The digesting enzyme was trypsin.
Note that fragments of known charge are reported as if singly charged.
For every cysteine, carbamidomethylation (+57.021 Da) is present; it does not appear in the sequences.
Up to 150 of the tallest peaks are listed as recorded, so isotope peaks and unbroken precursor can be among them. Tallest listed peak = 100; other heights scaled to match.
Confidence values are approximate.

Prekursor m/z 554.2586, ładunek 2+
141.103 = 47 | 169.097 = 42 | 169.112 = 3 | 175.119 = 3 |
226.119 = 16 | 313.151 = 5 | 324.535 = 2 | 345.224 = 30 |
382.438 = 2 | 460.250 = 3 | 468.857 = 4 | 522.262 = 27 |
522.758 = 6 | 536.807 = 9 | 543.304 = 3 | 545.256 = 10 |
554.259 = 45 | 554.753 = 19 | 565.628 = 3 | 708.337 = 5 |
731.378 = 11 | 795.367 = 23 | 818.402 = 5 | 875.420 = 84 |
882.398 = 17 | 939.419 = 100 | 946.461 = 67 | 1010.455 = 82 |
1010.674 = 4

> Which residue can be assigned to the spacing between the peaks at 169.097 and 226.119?
The two peaks differ by 57.022; this matches glycine (G), residue mass 57.021.

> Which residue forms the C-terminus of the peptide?
R (arginine).

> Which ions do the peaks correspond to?
y1 +R	175.119
y3 +GL	345.224
y4 +D	460.250
y6 +TM[Oxidation]	708.337
y7 +S	795.367
y8 +S	882.398
y9 +G	939.419
y10 +A	1010.455
b2 +PA	169.097
b3 +G	226.119
b4 +S	313.151
y8-64	818.402
y9-64	875.420
y10-64	946.461
a2	141.103
p-64^2	522.262
p-18^2	545.256
p^2	554.259

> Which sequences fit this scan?
PAGSSTM[Oxidation]DGLR
Confidence: 99%
Other candidates: none

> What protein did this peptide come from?
26S proteasome regulatory subunit 10B (LOC113494826, A0A7E5VLC9, Trichoplusia ni), residues 2 to 12.

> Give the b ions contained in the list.
b2, b3 and b4.

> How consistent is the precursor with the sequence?
Error in ppm: 0.0 (calculated m/z 554.2586).